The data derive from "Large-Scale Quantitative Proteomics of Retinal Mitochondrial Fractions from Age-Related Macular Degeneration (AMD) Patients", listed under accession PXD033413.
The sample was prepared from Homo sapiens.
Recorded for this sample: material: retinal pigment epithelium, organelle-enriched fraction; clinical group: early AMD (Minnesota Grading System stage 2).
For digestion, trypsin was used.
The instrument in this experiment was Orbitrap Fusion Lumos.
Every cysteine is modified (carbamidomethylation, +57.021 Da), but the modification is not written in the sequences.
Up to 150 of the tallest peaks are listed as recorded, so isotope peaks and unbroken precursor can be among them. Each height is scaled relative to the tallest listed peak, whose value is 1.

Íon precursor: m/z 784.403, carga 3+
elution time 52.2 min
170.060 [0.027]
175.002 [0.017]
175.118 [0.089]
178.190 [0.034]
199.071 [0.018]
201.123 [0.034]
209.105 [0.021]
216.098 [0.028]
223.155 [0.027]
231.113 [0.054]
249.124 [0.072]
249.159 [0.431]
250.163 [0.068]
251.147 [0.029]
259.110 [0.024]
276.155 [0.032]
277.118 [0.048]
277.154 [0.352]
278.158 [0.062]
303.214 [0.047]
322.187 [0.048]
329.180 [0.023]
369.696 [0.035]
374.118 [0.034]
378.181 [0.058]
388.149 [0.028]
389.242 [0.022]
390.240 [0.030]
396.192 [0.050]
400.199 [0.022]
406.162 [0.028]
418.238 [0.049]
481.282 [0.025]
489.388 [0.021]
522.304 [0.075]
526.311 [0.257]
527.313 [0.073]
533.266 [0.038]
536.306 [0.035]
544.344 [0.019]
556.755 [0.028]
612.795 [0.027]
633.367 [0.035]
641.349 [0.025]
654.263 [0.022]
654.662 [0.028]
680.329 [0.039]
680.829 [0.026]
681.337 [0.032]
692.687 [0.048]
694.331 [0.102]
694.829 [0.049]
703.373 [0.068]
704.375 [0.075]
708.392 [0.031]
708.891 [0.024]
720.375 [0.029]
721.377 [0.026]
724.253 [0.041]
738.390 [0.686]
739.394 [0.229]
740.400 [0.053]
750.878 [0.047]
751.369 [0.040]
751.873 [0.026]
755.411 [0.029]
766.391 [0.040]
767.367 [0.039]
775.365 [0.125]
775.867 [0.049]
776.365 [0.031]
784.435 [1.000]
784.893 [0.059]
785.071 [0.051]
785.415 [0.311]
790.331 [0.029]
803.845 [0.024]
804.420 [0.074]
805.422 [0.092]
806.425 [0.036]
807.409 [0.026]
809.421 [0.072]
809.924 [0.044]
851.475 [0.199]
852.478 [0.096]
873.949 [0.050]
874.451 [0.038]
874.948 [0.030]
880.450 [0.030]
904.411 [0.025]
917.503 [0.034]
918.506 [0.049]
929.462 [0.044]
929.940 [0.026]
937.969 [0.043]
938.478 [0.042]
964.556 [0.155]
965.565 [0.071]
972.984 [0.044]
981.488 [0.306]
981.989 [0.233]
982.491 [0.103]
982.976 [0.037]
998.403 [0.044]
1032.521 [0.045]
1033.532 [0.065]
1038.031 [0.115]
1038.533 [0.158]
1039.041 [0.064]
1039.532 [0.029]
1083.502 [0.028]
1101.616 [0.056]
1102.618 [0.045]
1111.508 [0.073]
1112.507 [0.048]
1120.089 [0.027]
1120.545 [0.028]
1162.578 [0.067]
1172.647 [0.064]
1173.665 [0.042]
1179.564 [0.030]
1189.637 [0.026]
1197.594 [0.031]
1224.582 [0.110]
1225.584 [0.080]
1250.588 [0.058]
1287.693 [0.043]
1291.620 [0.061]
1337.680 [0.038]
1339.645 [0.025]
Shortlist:
1. LYISQESDKDAHLIPDHTIR - near certain
Modifications: none
Calculated mass: 2350.1917 Da
Share of listed intensity explained: 54%
Bonds covered: 16 of 19
Protein: Phosphatidylinositol 4-kinase alpha (PI4KA, P42356)
Observed mass: 2350.187 Da
Order taken from the database: L1-Y2, S7-D8, H17-T18
Fragment assignments: 175.118 (y1) | 201.123 (internal-IS) | 209.105 (internal-AH) | 216.098 (internal-SQ) | 249.159 (a2) | 250.163 (a2 13C) | 277.154 (b2) | 278.158 (b2 13C) | 322.187 (internal-AHL) | 329.180 (internal-ISQ) | 369.696 (y6^2+) | 390.240 (b3) | 526.311 (y4) | 527.313 (y4 13C) | 641.349 (y5) | 654.662 (y17^3+) | 694.331 (b12^2+) | 694.829 (b12^2+ 13C) | 708.392 (y12^2+) | 708.891 (y12^2+ 13C) | 720.375 (y6-H2O) | 721.377 (y6-H2O 13C) | 738.390 (y6) | 739.394 (y6 13C) | 740.400 (y6 13C2) | 750.878 (b13^2+) | 807.409 (b14^2+) | 809.421 (y14^2+) | 809.924 (y14^2+ 13C) | 851.475 (y7) | 852.478 (y7 13C) | 873.949 (y15^2+) | 874.451 (y15^2+ 13C) | 874.948 (y15^2+ 13C2) | 929.462 (y16-NH3^2+) | 937.969 (y16^2+) | 938.478 (y16^2+ 13C) | 964.556 (y8) | 965.565 (y8 13C) | 972.984 (b17-H2O^2+) | 981.488 (y17^2+) | 981.989 (y17^2+ 13C) | 982.491 (y17^2+ 13C2) | 1032.521 (b18^2+) | 1038.031 (y18^2+) | 1038.533 (y18^2+ 13C) | 1039.041 (y18^2+ 13C2) | 1101.616 (y9) | 1102.618 (y9 13C) | 1172.647 (y10) | 1179.564 (b10) | 1250.588 (b11) | 1287.693 (y11)
Probably co-isolated: EFEEDLTGIDDRK (2+), giving 277.118 (b2) | 303.214 (y2) | 406.162 (b3) | 418.238 (y3) | 533.266 (y4) | 703.373 (y6) | 804.420 (y7) | 917.503 (y8)